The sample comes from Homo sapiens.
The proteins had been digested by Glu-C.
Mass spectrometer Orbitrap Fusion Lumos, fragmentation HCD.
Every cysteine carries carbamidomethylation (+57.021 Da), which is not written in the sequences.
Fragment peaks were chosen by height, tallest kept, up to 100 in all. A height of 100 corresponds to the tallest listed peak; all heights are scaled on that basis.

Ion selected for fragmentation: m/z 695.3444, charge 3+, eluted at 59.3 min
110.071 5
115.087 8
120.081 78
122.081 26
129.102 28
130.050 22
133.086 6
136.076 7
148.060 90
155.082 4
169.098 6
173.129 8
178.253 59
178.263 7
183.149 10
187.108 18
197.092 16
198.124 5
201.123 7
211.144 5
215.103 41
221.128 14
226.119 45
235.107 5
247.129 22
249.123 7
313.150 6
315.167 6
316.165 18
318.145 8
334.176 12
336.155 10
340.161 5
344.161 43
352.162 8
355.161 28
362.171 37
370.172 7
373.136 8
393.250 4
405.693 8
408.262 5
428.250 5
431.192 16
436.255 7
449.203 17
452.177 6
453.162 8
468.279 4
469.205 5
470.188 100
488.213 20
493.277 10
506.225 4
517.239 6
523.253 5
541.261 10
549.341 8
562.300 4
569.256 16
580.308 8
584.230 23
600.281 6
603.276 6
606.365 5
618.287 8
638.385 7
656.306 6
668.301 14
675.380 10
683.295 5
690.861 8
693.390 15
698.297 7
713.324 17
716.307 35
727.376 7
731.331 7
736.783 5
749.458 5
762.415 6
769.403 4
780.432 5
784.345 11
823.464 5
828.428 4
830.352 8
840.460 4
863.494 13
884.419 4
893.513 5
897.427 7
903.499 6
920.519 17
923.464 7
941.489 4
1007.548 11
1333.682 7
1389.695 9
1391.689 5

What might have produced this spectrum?
(+42.01)-ATFSGPAGPILSLNPQEDVE
Estimated confidence: 0.99
Next best: none

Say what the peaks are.
120.08 (immonium F), 130.05 (y1-H2O), 148.06 (y1), 187.11 (a2), 197.09 (b2-H2O), 215.10 (b2), 226.12 (GPA internal), 247.13 (y2), 313.15 (SGPA internal), 315.17 (SLN internal), 318.15 (TFS-H2O internal), 334.18 (a3), 336.16 (TFS internal), 340.16 (NPQ internal), 344.16 (b3-H2O), 355.16 (PQE internal), 362.17 (b3), 373.14 (QED internal), 428.25 (LSLN internal), 431.19 (b4-H2O), 436.26 (PAGPI internal), 449.20 (b4), 469.21 (NPQE internal), 470.19 (PQED internal), 488.21 (b5-H2O), 506.23 (b5), 549.34 (PAGPIL internal), 569.26 (PQEDV internal), 603.28 (b6), 638.39 (PILSLN internal), 656.31 (b7-H2O), 698.30 (y6-H2O), 713.32 (b8-H2O), 716.31 (y6), 731.33 (b8), 830.35 (y7), 923.46 (b10-H2O)

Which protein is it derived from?
MKI67 FHA domain-interacting nucleolar phosphoprotein (NIFK, Q9BYG3), residues 2 to 21.